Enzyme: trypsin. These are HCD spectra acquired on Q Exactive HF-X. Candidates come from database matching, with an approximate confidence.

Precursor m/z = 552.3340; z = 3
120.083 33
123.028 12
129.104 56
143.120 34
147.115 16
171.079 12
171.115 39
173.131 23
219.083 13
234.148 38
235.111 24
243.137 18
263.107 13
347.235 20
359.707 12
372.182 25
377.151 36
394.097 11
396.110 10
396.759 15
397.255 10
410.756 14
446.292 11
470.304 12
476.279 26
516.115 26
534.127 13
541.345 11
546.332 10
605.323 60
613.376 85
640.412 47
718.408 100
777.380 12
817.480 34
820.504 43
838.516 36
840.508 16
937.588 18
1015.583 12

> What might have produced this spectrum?
VALKLDPTVLEEISK
Confidence: near certain

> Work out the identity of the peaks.
718.408 (y6) | 605.323 (y5) | 129.104 (y1-H2O) | 640.412 (b6) | 820.504 (b8-H2O) | 171.115 (b2) | 234.148 (y2) | 838.516 (b8) | 143.120 (a2) | 817.480 (y7) | 476.279 (y4) | 372.182 (LEE internal) | 347.235 (y3) | 243.137 (LE internal) | 937.588 (b9) | 147.115 (y1) | 410.756 (b8-H2O 2+) | 359.707 (y6 2+) | 470.304 (LKLD internal) | 1015.583 (y9) | 546.332 (parent-H2O 3+)

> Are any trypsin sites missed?
n = 1; after K4.